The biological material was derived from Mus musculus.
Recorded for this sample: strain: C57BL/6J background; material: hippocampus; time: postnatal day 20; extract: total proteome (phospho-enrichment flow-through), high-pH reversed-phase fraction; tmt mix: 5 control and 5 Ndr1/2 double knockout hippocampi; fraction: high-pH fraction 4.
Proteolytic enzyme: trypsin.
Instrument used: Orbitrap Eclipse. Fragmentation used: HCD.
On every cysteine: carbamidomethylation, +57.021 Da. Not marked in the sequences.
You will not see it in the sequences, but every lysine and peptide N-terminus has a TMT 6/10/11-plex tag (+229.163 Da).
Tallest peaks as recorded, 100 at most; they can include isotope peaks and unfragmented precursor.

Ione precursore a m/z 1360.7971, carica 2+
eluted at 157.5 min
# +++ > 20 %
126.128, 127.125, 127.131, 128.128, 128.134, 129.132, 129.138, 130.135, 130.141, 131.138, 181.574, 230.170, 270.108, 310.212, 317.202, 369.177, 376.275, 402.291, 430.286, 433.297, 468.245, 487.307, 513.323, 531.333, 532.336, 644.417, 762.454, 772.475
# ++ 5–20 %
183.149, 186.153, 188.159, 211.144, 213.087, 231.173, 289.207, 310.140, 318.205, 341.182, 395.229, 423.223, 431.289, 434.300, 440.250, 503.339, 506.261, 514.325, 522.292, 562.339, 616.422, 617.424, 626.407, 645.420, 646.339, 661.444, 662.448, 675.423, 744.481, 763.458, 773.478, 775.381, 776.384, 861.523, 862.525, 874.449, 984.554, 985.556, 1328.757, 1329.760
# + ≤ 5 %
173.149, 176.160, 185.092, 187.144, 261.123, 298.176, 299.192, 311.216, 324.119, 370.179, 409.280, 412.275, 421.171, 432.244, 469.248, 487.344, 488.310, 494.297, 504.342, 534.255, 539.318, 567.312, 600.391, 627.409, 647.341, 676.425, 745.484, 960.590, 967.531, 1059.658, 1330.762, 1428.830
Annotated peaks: y1 376.275, y2 433.297, y3 562.339, y4 675.423, y5 762.454, y6 861.523, y7 960.590, y8 1059.658, y11 1328.757, b1 317.202, b2 430.286, b3 531.333, b4 644.417, b5 772.475, b7 984.554, b2-H2O 412.275, b3-H2O 513.323, b4-H2O 626.407, b7-NH3 967.531, a1 289.207, a2 402.291, a3 503.339, a4 616.422, a5 744.481, int. PI-CO 183.149, int. PD-CO 185.092, int. PI 211.144, int. PD 213.087, int. PGD 270.108, int. PDP 310.140, int. PIV 310.212, int. VPGD 369.177, int. PIVV 409.280, int. PDPI 423.223, int. TIQP 440.250, int. PGDVV 468.245, int. PDPIV 522.292, int. PGDVVV 567.312, tag ion 230.170, reporter ion 126.128, reporter ion 127.125, reporter ion 127.131, reporter ion 128.128, reporter ion 128.134, reporter ion 129.132, reporter ion 129.138, reporter ion 130.135, reporter ion 130.141, reporter ion 131.138, tag ion iso1 231.173, int. PIV iso1 311.216, b1 iso1 318.205, int. VPGD iso1 370.179, b2 iso1 431.289, y2 iso1 434.300, int. PGDVV iso1 469.248, a3 iso1 504.342, b3-H2O iso1 514.325, b3 iso1 532.336, a4 iso1 617.424, b4-H2O iso1 627.409, b4 iso1 645.420, y4 iso1 676.425, a5 iso1 745.484, y5 iso1 763.458, b5 iso1 773.478, y6 iso1 862.525, b7 iso1 985.556, y11 iso1 1329.760, y11 iso2 1330.762
Possible sequences:
1) SLTIQPDPIVVPGDVVVSLEGK [0.99]
Share of listed intensity explained: 86%
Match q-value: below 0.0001
From protein: Ganglioside GM2 activator (Gm2a, Q60648)